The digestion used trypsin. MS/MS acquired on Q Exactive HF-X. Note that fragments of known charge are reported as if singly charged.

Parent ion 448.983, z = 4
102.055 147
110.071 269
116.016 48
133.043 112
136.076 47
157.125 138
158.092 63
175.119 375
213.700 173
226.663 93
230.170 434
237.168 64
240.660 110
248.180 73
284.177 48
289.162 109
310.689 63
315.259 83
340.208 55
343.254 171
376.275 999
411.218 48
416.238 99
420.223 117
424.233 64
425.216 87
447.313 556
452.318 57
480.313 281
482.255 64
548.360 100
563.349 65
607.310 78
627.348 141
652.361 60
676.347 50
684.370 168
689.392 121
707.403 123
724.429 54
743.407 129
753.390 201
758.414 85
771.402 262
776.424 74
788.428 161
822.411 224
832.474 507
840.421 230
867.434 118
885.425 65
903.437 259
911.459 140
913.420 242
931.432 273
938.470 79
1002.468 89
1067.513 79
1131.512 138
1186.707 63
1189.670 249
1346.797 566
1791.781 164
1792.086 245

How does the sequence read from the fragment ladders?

The neutral mass of the precursor (m/z 448.983, 4+) is 1791.903 Da.

y fragments, read from the C-terminus, starting with one water and one proton (19.018):
y1 376.275: +357.257 = K(+229.16)
y2 447.313: +71.038 = A
y3 548.360: +101.047 = T
From the last y ion up to MH+: 1244.55 = a stretch that the mass alone does not identify

b ladder (N-terminus first), start = proton (1.007):
b1 343.254: +342.247 = L/I with the terminal +229.16
b2 480.313: +137.059 = H
b3 627.348: +147.035 = M(+15.99)
b4 684.370: +57.022 = G
b5 771.402: +87.032 = S
b6 931.432: +160.030 = C(+57.02)
b7 1002.468: +71.036 = A
b8 1131.512: +129.044 = E

Joining the ladders at b 1131.512 and y 548.360: 114.05 = N

[+229.1629]-IHM[+15.9949]GSC[+57.0215]AENTAK[+229.1629] is the matched peptide, and its calculated mass is 1791.901 Da. The mass differences alone cannot distinguish L from I.

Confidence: high
Annotated peaks:
Imm-E	102.055
Imm-H	110.071
Imm-C(cam)	133.043
intact tag	230.170
b2++	240.660
a1	315.259
b1	343.254
y1	376.275
y2	447.313
a2	452.318
b2	480.313
y3	548.360
b3-CH4SO	563.349
b3	627.348
b4	684.370
b5-CH4SO	707.403
a5	743.407
b5-H2O	753.390
b5	771.402
b6-CH4SO	867.434
a6	903.437
b6-H2O	913.420
b6	931.432
b7-CH4SO	938.470
b7	1002.468
b8-CH4SO	1067.513
b8	1131.512